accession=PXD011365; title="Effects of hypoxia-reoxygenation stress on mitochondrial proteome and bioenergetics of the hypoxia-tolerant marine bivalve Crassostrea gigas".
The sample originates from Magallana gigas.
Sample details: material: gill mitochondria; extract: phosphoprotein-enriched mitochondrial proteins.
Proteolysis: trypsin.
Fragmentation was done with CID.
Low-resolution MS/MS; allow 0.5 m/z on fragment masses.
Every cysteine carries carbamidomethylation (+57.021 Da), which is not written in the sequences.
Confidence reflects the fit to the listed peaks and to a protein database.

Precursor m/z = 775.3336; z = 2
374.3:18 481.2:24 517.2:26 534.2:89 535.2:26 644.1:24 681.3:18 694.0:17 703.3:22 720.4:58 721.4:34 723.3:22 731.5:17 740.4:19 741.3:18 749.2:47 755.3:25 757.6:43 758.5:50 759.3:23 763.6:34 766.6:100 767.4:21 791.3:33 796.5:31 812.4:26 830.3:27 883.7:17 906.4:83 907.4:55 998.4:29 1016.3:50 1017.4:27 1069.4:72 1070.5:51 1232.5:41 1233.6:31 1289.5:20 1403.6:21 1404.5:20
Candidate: STEYYDAWCLNK
Probability: 99%
Modified residues: only the fixed ones
Calculated mass: 1548.6555 Da
Matched intensity: 71%
Bonds covered: 10 of 11
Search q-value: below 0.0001
Precursor neutral mass: 1548.653 Da
Ion assignments:
374.3 18 y3
481.2 24 b4
517.2 26 y4-17
534.2 89 y4
535.2 26 ?
644.1 24 b5
681.3 18 y10^2
694.0 17 ?
703.3 22 y5-17
720.4 58 y5
721.4 34 y5 isotope
723.3 22 ?
731.5 17 ?
740.4 19 ?
741.3 18 ?
749.2 47 ?
755.3 25 ?
757.6 43 ?
758.5 50 ?
759.3 23 ?
763.6 34 ?
766.6 100 p-18^2
767.4 21 ?
791.3 33 y6
796.5 31 ?
812.4 26 b7-18
830.3 27 b7
883.7 17 ?
906.4 83 y7
907.4 55 y7 isotope
998.4 29 b8-18
1016.3 50 b8
1017.4 27 b8 isotope
1069.4 72 y8
1070.5 51 y8 isotope
1232.5 41 y9
1233.6 31 y9 isotope
1289.5 20 b10
1403.6 21 b11
1404.5 20 b11 isotope